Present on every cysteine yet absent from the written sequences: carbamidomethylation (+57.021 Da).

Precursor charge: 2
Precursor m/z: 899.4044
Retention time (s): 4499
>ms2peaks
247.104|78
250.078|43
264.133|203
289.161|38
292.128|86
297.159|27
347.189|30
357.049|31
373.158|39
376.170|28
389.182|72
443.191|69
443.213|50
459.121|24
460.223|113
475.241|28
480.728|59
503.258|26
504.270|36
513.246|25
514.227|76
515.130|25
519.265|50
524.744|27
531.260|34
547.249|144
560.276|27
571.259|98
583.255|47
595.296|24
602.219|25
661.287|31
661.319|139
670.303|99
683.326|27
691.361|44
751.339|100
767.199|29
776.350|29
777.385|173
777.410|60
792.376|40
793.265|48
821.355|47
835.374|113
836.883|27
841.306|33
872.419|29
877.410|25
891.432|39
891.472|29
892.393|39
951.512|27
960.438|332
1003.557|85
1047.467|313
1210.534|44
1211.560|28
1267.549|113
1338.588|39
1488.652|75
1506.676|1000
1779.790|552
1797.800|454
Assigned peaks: 264.133 (a2); 289.161 (y2); 292.128 (b2); 297.159 (internal PAAG); 389.182 (b3); 443.191 (b4-NH3); 460.223 (b4); 475.241 (y3); 480.728 (y7++); 503.258 (a5); 513.246 (b5-H2O); 514.227 (b5-NH3); 531.260 (b5); 547.249 (internal PAAGYS); 571.259 (b6-NH3); 661.287 (y11-NH3++); 661.319 (y4); 751.339 (b7); 776.350 (y5); 821.355 (b8-NH3); 835.374 (y14++); 960.438 (y7); 1047.467 (y8); 1210.534 (y9); 1267.549 (y10); 1338.588 (y11); 1488.652 (y13-H2O); 1506.676 (y13); 1797.800 (p)
Candidates:
* QYPAAGYSPSDWWNR, probability 0.99
Molecular formula: C83H108N22O24; Monoisotopic mass: 1796.7907 Da; Bonds covered: 12 of 14; From protein: Mitochondrial import inner membrane translocase subunit tim50 (tim50, O13636); Residues: 130-144; Protein's organism: Schizosaccharomyces pombe; Precursor neutral mass: 1796.794 Da

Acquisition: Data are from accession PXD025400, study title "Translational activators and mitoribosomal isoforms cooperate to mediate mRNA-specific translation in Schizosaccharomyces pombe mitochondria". The origin of the sample is Schizosaccharomyces pombe 927. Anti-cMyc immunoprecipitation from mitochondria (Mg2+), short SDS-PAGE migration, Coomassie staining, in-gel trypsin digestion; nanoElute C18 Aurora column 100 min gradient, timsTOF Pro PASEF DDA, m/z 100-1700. Experimental condition: material: mitochondria; extract: anti-cMyc immunoprecipitate. The proteins had been digested by trypsin. Spectra were acquired on timsTOF Pro.